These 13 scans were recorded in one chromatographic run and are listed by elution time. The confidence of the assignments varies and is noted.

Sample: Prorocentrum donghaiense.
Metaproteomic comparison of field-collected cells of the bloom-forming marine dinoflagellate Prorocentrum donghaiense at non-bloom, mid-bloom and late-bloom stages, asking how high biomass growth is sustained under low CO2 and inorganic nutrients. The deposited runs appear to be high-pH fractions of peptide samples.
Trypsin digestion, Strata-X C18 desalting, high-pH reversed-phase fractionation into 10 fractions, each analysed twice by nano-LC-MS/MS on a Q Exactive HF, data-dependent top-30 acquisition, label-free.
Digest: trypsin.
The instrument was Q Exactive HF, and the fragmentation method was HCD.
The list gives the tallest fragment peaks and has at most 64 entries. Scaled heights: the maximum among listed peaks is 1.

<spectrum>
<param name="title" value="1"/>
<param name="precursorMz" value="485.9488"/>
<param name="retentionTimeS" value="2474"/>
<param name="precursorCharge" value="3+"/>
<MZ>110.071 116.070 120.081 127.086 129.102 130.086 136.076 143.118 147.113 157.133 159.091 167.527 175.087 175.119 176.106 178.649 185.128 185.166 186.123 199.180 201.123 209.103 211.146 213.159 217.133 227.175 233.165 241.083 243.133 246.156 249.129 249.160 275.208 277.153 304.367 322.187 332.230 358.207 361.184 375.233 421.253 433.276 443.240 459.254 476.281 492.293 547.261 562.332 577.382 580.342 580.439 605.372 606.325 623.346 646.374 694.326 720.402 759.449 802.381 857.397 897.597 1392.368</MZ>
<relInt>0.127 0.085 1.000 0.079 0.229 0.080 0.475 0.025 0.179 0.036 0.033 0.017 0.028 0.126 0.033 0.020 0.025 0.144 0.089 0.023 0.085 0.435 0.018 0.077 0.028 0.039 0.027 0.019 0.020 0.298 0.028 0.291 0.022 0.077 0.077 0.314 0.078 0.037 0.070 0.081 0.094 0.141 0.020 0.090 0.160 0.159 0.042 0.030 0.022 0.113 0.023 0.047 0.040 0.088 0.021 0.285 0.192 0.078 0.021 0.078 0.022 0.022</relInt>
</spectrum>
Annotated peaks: imm H (110.071) | imm F (120.081) | y1-H2O (129.102) | y1-NH3 (130.086) | y1 (147.113) | AL-CO internal (157.133) | AL internal (185.128) | IV-CO internal (185.166) | b2 (209.103) | IV internal (213.159) | b3 (322.187) | y3-NH3 (358.207) | y3 (375.233) | b4 (421.253) | y4-NH3 (459.254) | y4 (476.281) | b5 (492.293) | a6 (577.382) | b6 (605.372) | y5-NH3 (606.325) | y5 (623.346) | b7 (720.402)
Peptide: AHIVALDIFTGK[Carbamyl]K - highly likely, 90%
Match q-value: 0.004

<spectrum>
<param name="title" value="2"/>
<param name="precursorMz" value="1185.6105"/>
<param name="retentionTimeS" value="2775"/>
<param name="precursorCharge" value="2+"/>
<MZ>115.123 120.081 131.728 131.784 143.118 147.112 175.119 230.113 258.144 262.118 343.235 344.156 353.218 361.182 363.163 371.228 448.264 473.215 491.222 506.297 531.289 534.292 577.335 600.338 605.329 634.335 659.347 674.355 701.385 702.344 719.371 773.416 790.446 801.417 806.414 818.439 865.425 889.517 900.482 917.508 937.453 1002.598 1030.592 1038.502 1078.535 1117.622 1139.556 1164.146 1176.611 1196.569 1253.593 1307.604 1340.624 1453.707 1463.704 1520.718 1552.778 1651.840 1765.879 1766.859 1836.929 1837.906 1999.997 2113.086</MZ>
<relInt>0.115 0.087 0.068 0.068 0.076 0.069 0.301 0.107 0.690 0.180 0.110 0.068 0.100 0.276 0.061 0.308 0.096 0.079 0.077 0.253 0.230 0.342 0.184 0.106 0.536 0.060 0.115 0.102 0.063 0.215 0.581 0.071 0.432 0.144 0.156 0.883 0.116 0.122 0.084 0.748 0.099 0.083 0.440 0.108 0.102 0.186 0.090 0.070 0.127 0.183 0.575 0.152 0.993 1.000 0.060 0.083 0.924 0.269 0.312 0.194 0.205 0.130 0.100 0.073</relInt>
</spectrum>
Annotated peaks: a1 (115.123) | imm F (120.081) | y1 (175.119) | b2 (258.144) | a3 (343.235) | y3-NH3 (344.156) | b3-H2O (353.218) | y3 (361.182) | b3 (371.228) | a4 (506.297) | y5 (531.289) | b4 (534.292) | a5 (577.335) | b5 (605.329) | y6 (659.347) | b6-NH3 (702.344) | b6 (719.371) | a7 (790.446) | b7-NH3 (801.417) | y7 (806.414) | b7 (818.439) | a8 (889.517) | b8-NH3 (900.482) | b8 (917.508) | y8 (937.453) | a9 (1002.598) | b9 (1030.592) | y9 (1038.502) | b10 (1117.622) | y10 (1139.556) | prec-H2O²⁺ (1176.611) | y11 (1196.569) | y12 (1253.593) | y13 (1340.624) | y14 (1453.707) | y15 (1552.778) | y16 (1651.840) | y17 (1765.879) | y18 (1836.929) | y19 (1999.997) | y20 (2113.086)
Peptide: K[Methyl]DLYANVVLSGGTTMFQGIGER - more likely than not, 75%; KD[Methyl]LYANVVLSGGTTMFQGIGER - less likely, 15%

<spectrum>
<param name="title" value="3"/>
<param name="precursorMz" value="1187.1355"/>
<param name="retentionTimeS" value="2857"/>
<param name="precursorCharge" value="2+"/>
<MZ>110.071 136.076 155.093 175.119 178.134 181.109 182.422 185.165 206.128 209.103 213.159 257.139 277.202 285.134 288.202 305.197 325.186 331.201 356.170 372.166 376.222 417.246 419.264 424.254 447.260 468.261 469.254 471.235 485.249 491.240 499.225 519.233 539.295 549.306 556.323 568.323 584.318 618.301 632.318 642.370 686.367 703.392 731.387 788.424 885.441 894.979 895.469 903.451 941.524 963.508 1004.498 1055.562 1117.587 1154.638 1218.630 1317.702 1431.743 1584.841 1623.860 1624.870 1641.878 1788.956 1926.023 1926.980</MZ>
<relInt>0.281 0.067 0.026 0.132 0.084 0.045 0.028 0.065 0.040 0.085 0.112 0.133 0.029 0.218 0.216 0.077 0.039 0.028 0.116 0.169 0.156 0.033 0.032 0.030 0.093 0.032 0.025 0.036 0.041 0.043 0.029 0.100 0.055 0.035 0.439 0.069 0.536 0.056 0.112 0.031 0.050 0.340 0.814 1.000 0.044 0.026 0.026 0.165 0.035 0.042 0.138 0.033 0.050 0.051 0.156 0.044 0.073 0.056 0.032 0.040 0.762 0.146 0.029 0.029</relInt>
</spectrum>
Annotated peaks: imm H (110.071) | imm Y (136.076) | y1 (175.119) | AH-CO internal (181.109) | a2 (185.165) | AH internal (209.103) | b2 (213.159) | HF-CO internal (257.139) | HF internal (285.134) | y2 (288.202) | PIN internal (325.186) | AHF internal (356.170) | YAH internal (372.166) | b3 (376.222) | y3 (417.246) | a4 (419.264) | PINV internal (424.254) | b4 (447.260) | VYAH internal (471.235) | YAHF internal (519.233) | a5 (556.323) | b5 (584.318) | a6 (703.392) | b6 (731.387) | y8 (788.424) | y9-H2O (885.441) | y17²⁺ (894.979) | y9 (903.451) | b8 (941.524) | y18²⁺ (963.508) | y10 (1004.498) | b9 (1055.562) | y11 (1117.587) | b10 (1154.638) | y12 (1218.630) | y13 (1317.702) | y14 (1431.743) | b14 (1584.841) | b15-H2O (1623.860) | b15-H2O 13C (1624.870) | y17 (1788.956) | y18 (1926.023)
Peptide: LVYAHFPINVTITN[Deamidated]GGGTVEIR via the M+1 peak - highly likely, 90%

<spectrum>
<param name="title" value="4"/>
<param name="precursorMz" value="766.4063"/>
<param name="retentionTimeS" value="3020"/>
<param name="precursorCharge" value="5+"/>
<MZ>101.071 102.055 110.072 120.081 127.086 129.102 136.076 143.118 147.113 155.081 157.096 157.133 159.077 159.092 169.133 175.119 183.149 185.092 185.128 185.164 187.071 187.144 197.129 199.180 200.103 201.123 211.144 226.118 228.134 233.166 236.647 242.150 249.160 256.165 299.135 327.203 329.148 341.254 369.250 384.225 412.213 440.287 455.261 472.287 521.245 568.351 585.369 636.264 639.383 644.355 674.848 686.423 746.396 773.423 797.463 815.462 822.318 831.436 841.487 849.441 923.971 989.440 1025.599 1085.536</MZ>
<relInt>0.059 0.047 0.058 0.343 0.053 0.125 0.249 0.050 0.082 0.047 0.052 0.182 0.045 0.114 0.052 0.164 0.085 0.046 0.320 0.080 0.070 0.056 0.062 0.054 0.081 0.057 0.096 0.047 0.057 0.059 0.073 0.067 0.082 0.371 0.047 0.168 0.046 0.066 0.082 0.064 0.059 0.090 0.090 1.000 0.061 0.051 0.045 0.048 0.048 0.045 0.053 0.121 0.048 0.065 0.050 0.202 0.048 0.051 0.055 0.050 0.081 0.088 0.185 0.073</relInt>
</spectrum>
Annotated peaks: imm Q (101.071) | imm E (102.055) | imm H (110.072) | imm F (120.081) | GP-CO internal (127.086) | VG-CO internal (129.102) | GP internal (155.081) | VG internal (157.096) | a2 (157.133) | GT internal (159.077) | y1 (175.119) | PI-CO internal (183.149) | PS internal (185.092) | b2 (185.128) | GE internal (187.071) | AQ internal (200.103) | VT internal (201.123) | PI internal (211.144) | QP internal (226.118) | y4-NH3²⁺ (228.134) | y4²⁺ (236.647) | b3 (256.165) | AALA internal (327.203) | a4 (341.254) | b4 (369.250) | ALAQ internal (384.225) | b5 (440.287) | y4-NH3 (455.261) | y4 (472.287) | y5 (585.369) | b7 (639.383) | y6 (686.423) | y14²⁺ (773.423) | y7 (815.462) | b17²⁺ (849.441) | y17²⁺ (923.971) | y9 (1025.599)
Peptide: LAALAQAGTIFVTTHDSIAVGEDGPTHQPIETIPSLR via the M+1 peak - highly likely, 90%
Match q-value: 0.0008

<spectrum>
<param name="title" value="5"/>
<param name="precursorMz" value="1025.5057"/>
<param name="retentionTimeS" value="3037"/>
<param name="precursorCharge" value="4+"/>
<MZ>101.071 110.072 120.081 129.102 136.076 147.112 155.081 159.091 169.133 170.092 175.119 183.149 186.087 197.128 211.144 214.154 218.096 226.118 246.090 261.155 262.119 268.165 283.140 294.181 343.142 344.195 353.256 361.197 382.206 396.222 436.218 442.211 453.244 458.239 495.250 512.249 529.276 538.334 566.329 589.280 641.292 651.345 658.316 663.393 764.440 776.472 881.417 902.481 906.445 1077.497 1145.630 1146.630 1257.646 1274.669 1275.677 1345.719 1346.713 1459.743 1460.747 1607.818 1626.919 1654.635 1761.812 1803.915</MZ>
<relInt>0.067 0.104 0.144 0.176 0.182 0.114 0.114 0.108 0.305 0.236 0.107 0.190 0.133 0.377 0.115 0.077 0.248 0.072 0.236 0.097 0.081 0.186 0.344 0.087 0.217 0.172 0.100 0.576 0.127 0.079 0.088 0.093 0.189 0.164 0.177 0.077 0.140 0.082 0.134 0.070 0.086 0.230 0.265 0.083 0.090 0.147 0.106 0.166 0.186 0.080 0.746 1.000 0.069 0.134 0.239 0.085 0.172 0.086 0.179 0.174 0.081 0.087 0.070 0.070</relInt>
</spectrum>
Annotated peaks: imm Q (101.071) | imm H (110.072) | imm F (120.081) | imm Y (136.076) | imm W (159.091) | y1 (175.119) | a2 (183.149) | AGG internal (186.087) | b2 (211.144) | b3 (268.165) | NAP internal (283.140) | PPV internal (294.181) | y2 (361.197) | PGLN internal (382.206) | LNAP internal (396.222) | PGLNA internal (453.244) | a6 (538.334) | b6 (566.329) | b7 (663.393) | b8 (776.472) | y15²⁺ (881.417) | y7 (906.445) | y9 (1077.497) | b15-H2O (1460.747) | y15 (1761.812)
Peptide: IPGLNAPIPQGAEYGYHAGGWGKPPVDEFGNPLYGDWR via the M+3 peak - highly likely, 90%
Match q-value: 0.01

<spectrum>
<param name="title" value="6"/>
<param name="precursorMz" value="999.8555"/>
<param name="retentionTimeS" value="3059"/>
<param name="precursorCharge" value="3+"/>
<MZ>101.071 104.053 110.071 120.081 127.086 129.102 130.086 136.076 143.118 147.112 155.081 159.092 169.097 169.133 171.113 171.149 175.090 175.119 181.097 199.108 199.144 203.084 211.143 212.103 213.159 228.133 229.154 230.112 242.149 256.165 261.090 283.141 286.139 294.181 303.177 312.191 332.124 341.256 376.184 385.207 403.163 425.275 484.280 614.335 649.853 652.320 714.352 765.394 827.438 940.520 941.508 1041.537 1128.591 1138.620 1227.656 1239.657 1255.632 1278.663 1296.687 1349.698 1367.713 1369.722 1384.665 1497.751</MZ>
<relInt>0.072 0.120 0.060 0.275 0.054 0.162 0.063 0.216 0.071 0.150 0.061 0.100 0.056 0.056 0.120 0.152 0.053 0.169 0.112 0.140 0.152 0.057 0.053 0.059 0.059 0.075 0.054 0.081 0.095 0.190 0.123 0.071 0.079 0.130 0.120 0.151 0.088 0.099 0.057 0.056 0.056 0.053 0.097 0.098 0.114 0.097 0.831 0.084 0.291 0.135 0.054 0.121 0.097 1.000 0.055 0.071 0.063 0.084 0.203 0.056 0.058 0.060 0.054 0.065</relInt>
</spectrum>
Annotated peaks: imm M (104.053) | GI-CO internal (143.118) | GI internal (171.113) | a2 (171.149) | AM-CO internal (175.090) | y1 (175.119) | TP-H2O internal (181.097) | TP internal (199.108) | b2 (199.144) | AM internal (203.084) | IP internal (211.143) | PN internal (212.103) | AGT internal (230.112) | AVA internal (242.149) | b3 (256.165) | ME internal (261.090) | PNA internal (283.141) | GID internal (286.139) | PTI-H2O internal (294.181) | y3 (303.177) | PTI internal (312.191) | AME internal (332.124) | VGID internal (385.207) | AAME internal (403.163) | PTII internal (425.275) | b5 (484.280) | y7 (714.352) | y8 (827.438) | y9 (940.520) | b12 (1128.591) | y11 (1138.620) | b13 (1227.656) | y12 (1239.657) | y13 (1296.687) | y14 (1367.713) | b15 (1369.722)
Peptide: VVGIDLGTTNSAVAAMEAGTPTIIPNAEGAR via the M+1 peak - almost certain, 99%
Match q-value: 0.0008

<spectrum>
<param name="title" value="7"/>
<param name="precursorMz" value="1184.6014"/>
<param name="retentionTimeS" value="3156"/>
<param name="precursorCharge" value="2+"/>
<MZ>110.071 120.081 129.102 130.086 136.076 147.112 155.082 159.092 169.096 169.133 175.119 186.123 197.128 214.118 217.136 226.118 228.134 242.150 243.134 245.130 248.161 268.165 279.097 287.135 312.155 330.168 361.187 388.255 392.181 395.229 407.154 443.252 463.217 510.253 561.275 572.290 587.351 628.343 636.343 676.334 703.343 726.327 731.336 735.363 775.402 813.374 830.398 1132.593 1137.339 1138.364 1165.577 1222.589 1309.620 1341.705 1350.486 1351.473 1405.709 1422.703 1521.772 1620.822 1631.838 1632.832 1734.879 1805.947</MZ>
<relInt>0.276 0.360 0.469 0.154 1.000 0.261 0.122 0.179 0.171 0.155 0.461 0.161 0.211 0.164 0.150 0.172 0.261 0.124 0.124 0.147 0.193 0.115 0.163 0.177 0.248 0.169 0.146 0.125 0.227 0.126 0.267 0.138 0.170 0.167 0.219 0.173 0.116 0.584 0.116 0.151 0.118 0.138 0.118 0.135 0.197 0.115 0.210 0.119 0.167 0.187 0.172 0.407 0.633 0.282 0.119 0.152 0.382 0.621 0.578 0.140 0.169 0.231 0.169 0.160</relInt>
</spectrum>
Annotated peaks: imm F (120.081) | imm Y (136.076) | PG internal (155.082) | y1 (175.119) | NV-CO internal (186.123) | NV internal (214.118) | GIG internal (228.134) | FP internal (245.130) | PGI internal (268.165) | b2 (287.135) | y3 (361.187) | DLY internal (392.181) | DLYA internal (463.217) | y6 (628.343) | y14-NH3²⁺ (703.343) | b6-NH3 (731.336) | y7 (775.402) | b7-NH3 (830.398) | y11 (1165.577) | y12 (1222.589) | y13 (1309.620) | y14 (1422.703) | y15 (1521.772) | y16 (1620.822) | y17 (1734.879)
Peptide: K[Carbamyl]DLYANVVLSGGTTMFPGIGER - highly likely, 85%; something else - less likely, 15%

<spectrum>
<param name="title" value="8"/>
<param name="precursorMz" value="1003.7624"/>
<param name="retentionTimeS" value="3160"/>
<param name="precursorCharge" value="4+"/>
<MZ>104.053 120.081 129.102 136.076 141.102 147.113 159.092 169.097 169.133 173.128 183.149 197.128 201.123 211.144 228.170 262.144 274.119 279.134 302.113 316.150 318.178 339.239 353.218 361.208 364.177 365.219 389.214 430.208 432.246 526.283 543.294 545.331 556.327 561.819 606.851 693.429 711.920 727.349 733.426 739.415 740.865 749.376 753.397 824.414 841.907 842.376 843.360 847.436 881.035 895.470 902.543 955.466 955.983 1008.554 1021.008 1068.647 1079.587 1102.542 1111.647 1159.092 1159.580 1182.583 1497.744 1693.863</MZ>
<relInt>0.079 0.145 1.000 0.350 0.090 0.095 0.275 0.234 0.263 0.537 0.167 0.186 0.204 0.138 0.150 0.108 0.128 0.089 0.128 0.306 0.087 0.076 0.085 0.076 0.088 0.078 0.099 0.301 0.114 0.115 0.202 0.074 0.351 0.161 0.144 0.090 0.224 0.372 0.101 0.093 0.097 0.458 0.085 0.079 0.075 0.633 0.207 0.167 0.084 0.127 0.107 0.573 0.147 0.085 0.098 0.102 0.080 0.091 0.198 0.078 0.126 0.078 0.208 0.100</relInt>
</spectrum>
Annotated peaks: imm M (104.053) | imm F (120.081) | y1-H2O (129.102) | imm Y (136.076) | PA-CO internal (141.102) | y1 (147.113) | PA internal (169.097) | VP-CO internal (169.133) | VP internal (197.128) | b2-NH3 (211.144) | b2 (228.170) | y3 (318.178) | y8²⁺ (364.177) | PVPA internal (365.219) | y4 (389.214) | PAFN internal (430.208) | PAFNI internal (543.294) | b10²⁺ (561.819) | y8 (727.349) | b14²⁺ (739.415) | y15-NH3²⁺ (740.865) | y15²⁺ (749.376) | PLYEHI internal (753.397) | y9 (842.376) | y17²⁺ (847.436) | y18-NH3²⁺ (895.470) | y10 (955.466) | b19²⁺ (1021.008) | b20²⁺ (1102.542) | b21²⁺ (1159.092) | y12 (1182.583) | y15 (1497.744) | y17 (1693.863)
Peptide: KVPLYEHIAALAGNSSEEMYLPVPAFNIIN[Deamidated]GGSHAGNK via the M+2 peak - highly likely, 90%

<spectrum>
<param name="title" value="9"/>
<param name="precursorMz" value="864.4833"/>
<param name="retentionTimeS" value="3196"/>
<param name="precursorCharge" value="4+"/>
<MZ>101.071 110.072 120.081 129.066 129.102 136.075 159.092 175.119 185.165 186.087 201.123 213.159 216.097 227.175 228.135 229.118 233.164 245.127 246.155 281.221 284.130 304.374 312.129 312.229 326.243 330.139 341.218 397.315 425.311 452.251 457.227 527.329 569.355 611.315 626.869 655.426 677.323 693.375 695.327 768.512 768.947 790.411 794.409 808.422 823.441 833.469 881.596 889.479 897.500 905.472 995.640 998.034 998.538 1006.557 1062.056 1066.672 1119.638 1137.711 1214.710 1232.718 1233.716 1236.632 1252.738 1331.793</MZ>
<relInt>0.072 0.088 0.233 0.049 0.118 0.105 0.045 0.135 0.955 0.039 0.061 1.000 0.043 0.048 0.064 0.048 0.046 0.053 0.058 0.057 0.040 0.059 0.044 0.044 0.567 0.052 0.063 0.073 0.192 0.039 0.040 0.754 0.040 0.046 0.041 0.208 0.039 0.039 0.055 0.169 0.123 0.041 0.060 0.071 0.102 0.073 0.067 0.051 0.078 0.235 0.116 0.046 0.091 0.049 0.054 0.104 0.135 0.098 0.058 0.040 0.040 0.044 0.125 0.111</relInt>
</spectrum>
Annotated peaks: GA-CO internal (101.071) | imm H (110.072) | GA internal (129.066) | y1 (175.119) | a2 (185.165) | AN internal (186.087) | ID-CO internal (201.123) | b2 (213.159) | SGA internal (216.097) | IL internal (227.175) | NL internal (228.135) | ID internal (229.118) | y2 (246.155) | b3 (326.243) | NLL internal (341.218) | a4 (397.315) | b4 (425.311) | VIDE internal (457.227) | y5 (527.329) | y11²⁺ (569.355) | y12²⁺ (626.869) | y6 (655.426) | y7 (768.512) | y16²⁺ (768.947) | y17²⁺ (833.469) | y8 (881.596) | y19²⁺ (897.500) | y9 (995.640) | y22²⁺ (998.034) | y22²⁺ 13C (998.538) | y24²⁺ (1062.056) | y10 (1066.672) | b10 (1119.638) | y11 (1137.711) | b11-H2O (1214.710) | b11 (1232.718) | b11 13C (1233.716) | y12 (1252.738) | b12 (1331.793)
Peptide: VILVIDEVHTLVGAGGSGAEGGGIDAANLLKPALAR via the M+1 peak - almost certain, 99%
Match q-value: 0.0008

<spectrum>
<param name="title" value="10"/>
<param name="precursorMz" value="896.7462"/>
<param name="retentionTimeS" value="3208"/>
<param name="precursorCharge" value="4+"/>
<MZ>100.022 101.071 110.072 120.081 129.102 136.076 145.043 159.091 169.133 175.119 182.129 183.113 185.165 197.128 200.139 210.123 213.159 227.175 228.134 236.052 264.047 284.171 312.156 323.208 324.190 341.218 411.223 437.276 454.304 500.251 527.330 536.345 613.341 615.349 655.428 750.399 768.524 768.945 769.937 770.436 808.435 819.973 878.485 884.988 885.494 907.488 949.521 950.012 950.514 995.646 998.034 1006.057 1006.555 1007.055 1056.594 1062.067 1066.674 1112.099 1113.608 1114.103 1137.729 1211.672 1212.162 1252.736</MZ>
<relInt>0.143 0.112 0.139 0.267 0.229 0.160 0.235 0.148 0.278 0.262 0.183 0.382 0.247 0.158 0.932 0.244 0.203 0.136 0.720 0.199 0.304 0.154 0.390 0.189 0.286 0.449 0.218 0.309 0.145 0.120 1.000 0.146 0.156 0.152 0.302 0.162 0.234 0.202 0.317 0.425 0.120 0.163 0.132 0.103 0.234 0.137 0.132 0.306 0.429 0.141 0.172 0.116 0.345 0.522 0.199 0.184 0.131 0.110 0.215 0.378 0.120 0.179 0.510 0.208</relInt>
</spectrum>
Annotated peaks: a1 (101.071) | imm H (110.072) | y1 (175.119) | VI-CO internal (185.165) | a2 (200.139) | b2-H2O (210.123) | VI internal (213.159) | IL internal (227.175) | b2 (228.134) | b3-H2O (323.208) | b3-NH3 (324.190) | b3 (341.218) | b4-NH3 (437.276) | b4 (454.304) | y5 (527.330) | b5-NH3 (536.345) | b11-H2O²⁺ (615.349) | y6 (655.428) | y16²⁺ (768.945) | b20-H2O²⁺ (950.012) | b20-NH3²⁺ (950.514) | y9 (995.646) | y22²⁺ (998.034) | y24²⁺ (1062.067) | y10 (1066.674) | y12 (1252.736)
Peptide: QVILVIDEVHTLVGAGGSGAEGGGIDAANLLKPALAR via the M+2 peak - highly likely, 90%
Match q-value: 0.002

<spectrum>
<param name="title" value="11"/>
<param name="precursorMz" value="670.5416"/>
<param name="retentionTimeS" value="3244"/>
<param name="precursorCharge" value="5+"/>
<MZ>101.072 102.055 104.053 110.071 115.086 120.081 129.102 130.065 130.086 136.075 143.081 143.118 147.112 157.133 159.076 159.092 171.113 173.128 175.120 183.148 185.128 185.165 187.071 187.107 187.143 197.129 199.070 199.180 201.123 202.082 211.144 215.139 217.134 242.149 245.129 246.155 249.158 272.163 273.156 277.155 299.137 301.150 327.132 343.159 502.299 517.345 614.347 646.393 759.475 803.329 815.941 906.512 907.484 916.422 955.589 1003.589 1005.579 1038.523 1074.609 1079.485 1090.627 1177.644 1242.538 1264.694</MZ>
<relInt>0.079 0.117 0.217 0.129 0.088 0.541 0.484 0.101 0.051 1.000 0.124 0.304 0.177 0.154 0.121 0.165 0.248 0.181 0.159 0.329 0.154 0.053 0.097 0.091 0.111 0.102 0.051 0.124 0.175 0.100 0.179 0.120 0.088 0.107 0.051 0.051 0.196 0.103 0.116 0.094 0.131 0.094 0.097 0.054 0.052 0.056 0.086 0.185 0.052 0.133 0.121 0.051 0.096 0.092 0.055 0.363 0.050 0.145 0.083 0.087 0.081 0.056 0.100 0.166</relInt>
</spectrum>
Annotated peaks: imm Q (101.072) | imm E (102.055) | imm M (104.053) | imm F (120.081) | y1-H2O (129.102) | y1-NH3 (130.086) | imm Y (136.075) | y1 (147.112) | AAV internal (242.149) | ITG internal (272.163) | NDI internal (343.159) | y8²⁺ (502.299) | y4 (517.345) | y5 (646.393) | y6 (759.475) | b7 (803.329) | b8 (916.422) | y8 (1003.589) | b9 (1079.485) | y9 (1090.627) | y10 (1177.644) | b10 (1242.538) | y11 (1264.694)
Peptide: MKEGQNDIYYITGESIAAVSSSPFLETLRK via the M+1 peak - highly likely, 90%
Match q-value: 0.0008

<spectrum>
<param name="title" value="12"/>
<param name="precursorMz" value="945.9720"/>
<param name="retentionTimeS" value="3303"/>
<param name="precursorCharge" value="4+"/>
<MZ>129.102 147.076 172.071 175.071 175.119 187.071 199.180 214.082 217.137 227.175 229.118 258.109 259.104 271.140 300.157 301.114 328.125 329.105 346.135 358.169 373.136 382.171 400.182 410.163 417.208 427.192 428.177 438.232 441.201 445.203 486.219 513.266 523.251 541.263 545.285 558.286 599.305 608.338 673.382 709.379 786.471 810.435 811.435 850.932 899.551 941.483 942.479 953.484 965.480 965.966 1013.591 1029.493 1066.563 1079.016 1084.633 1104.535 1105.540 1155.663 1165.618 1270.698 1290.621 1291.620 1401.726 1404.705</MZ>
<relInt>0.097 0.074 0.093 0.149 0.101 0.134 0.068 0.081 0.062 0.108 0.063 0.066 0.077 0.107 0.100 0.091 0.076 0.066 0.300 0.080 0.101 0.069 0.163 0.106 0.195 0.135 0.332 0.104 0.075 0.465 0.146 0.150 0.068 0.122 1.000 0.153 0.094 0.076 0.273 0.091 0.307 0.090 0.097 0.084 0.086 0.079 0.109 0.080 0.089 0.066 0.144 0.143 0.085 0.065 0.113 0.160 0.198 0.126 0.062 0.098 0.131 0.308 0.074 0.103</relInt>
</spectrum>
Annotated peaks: a2 (147.076) | GN internal (172.071) | b2 (175.071) | y1 (175.119) | DA internal (187.071) | IL-CO internal (199.180) | b3-H2O (214.082) | IL internal (227.175) | ID internal (229.118) | DAA internal (258.109) | SGN internal (259.104) | GNV internal (271.140) | AGGD internal (301.114) | b4-H2O (328.125) | b4-NH3 (329.105) | b4 (346.135) | SGNV internal (358.169) | a5 (417.208) | b5-H2O (427.192) | b5-NH3 (428.177) | b5 (445.203) | b6-NH3 (541.263) | y5 (545.285) | b6 (558.286) | y6 (673.382) | y7 (786.471) | y18²⁺ (850.932) | y8 (899.551) | y9 (1013.591) | y23²⁺ (1029.493) | y10 (1084.633) | y11 (1155.663) | y12 (1270.698) | y13 (1401.726)
Peptide: SSGNVILMIDEIHTLVGAGGDGGGGAMDAANILKPAMAR via the M+1 peak - highly likely, 90%
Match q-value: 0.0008

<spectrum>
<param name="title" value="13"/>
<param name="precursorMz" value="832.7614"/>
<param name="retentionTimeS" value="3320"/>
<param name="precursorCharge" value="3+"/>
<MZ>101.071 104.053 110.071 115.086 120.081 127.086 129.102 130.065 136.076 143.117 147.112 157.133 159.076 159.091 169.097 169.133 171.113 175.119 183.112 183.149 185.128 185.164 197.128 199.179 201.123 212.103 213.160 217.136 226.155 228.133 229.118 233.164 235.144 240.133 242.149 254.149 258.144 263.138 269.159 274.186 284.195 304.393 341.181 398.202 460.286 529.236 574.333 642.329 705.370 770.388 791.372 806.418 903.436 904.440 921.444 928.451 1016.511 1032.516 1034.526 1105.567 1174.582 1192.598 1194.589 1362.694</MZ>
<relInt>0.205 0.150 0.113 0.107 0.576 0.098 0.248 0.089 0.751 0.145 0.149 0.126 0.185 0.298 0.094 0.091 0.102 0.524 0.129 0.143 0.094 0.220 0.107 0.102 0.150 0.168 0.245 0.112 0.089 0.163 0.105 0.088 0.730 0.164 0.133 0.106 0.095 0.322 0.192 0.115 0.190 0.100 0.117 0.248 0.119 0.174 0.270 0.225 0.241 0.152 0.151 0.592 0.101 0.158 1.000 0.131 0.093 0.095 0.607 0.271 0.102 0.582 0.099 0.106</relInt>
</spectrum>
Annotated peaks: imm Q (101.071) | imm M (104.053) | imm Y (136.076) | GI-CO internal (143.117) | AI-CO internal (157.133) | TG internal (159.076) | GI internal (171.113) | y1 (175.119) | IS-H2O internal (183.112) | AI internal (185.128) | IS internal (201.123) | ID internal (229.118) | a2 (235.144) | GIS-H2O internal (240.133) | IQ internal (242.149) | GIS internal (258.144) | b2 (263.138) | y2 (274.186) | y4 (460.286) | y5 (574.333) | y6 (705.370) | y7 (806.418) | y8-H2O (903.436) | y8 (921.444) | b8-NH3 (1016.511) | y9 (1034.526) | y10 (1105.567) | b10-NH3 (1174.582) | y11 (1192.598) | y13 (1362.694)
Peptide: VYPK[Methyl]E[Methyl]M[Oxidation]IQTGISAIDTMNSVVR - more likely than not, 80%; something else - less likely, 20%